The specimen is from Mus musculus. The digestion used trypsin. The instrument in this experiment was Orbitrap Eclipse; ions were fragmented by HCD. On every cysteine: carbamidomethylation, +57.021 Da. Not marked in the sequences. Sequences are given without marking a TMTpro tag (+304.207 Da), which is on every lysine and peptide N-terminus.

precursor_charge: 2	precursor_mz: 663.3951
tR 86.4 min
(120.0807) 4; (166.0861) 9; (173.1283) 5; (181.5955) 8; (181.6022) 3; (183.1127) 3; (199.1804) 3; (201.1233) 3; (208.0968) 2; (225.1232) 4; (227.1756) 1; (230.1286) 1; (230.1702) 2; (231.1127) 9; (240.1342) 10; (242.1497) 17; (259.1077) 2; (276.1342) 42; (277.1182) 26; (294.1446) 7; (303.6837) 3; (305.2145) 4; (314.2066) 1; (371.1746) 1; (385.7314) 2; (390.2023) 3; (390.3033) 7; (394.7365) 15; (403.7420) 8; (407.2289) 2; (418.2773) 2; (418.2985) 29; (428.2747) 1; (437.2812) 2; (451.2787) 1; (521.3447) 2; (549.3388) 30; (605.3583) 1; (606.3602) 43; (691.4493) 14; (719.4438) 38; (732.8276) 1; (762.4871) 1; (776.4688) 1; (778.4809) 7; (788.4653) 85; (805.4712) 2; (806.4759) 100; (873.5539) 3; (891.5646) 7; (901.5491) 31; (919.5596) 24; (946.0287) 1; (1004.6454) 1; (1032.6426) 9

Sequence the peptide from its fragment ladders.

Neutral precursor mass: 1324.776 Da, from m/z 663.3951 at charge 2+.

Reading from the C-terminal end, the y series starts at water plus a proton (19.018):
y1 166.0861: +147.0683 = F
y2 294.1446: +128.0585 = Q
y3 407.2289: +113.0843 = L/I
The whole peptide (MH+) lies 918.55 above the last y ion, matching residues left unassigned

In the b series, reading runs from the N-terminus and begins at a proton (1.007):
b1 418.2985: +417.2912 = L/I with the terminal +304.21
b2 549.3388: +131.0403 = M
b3 606.3602: +57.0214 = G
b4 719.4438: +113.0836 = L/I
b5 806.4759: +87.0321 = S
b6 919.5596: +113.0837 = L/I
b7 1032.6426: +113.0830 = L/I
MH+ minus water minus the last b ion: 275.13 = a gap (could be F + Q, in either order)

The spectrum is assigned to LMGLSILQF, calculated mass 1324.775 Da. Caveat: nothing in these steps tells L from I.

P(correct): 0.99
Labelled peaks:
immonium F: 120.0807
y1: 166.0861
int LS-CO: 173.1283
int LS-H2O: 183.1127
int IL-CO: 199.1804
int LS: 201.1233
int IL: 227.1756
int LQ: 242.1497
y2-H2O: 276.1342
y2-NH3: 277.1182
y2: 294.1446
tag ion: 305.2145
int LSI: 314.2066
y3-NH3: 390.2023
a1: 390.3033
y3: 407.2289
b1: 418.2985
a2: 521.3447
b2: 549.3388
b3: 606.3602
a4: 691.4493
b4: 719.4438
a5: 778.4809
b5-H2O: 788.4653
b5: 806.4759
a6: 891.5646
b6-H2O: 901.5491
b6: 919.5596
a7: 1004.6454
b7: 1032.6426